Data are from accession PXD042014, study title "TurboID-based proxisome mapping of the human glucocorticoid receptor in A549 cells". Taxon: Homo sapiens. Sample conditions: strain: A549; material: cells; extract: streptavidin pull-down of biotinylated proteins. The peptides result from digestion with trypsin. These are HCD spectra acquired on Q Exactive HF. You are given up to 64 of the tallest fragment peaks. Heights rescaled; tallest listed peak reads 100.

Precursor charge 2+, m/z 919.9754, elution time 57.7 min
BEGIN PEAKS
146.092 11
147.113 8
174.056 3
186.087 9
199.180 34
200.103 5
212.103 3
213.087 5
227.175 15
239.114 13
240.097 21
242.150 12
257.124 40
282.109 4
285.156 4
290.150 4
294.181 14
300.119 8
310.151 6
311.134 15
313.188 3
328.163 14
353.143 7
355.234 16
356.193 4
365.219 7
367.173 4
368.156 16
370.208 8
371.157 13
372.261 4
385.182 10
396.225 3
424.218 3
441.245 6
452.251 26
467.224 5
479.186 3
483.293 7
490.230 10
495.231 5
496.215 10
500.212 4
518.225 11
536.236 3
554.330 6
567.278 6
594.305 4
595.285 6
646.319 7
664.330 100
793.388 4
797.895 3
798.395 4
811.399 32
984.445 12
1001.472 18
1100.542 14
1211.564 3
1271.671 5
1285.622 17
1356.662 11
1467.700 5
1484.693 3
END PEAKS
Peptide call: IIQQAGQVW[Trp->Kynurenin]FPDSAFK - high
PTMs: oxidation to kynurenine on W9
Calculated monoisotopic mass: 1837.9363 Da
Share of listed intensity explained: 75%
Bonds covered: 13 of 15
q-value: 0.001
Taxon: Homo sapiens
Observed mass: 1837.936 Da
Peak identities: 147.113 (y(1)); 294.181 (y(2)); 365.219 (y(3)); 452.251 (y(4)); 567.278 (y(5)); 664.330 (y(6)); 811.399 (y(7)); 1001.472 (y(8)); 1100.542 (y(9)); 1285.622 (y(11)); 1356.662 (y(12)); 227.175 (b(2)); 355.234 (b(3)); 483.293 (b(4)); 554.330 (b(5)); 646.319 (y(6)-H2O); 793.388 (y(7)-H2O); 984.445 (y(8)-NH3); 1211.564 (y(10)-NH3); 1467.700 (y(13)-NH3); 199.180 (a(2)); 186.087 (int GQ); 200.103 (int QA); 213.087 (int PD); 242.150 (int IQ); 257.124 (int QQ); 282.109 (int PDS-H2O); 285.156 (int GQV); 290.150 (int VW[Trp->Kynurenin]); 300.119 (int PDS); 328.163 (int QQA); 356.193 (int AGQV); 370.208 (int IQQ); 371.157 (int PDSA); 385.182 (int QQAG); 441.245 (int IQQA); 518.225 (int PDSAF)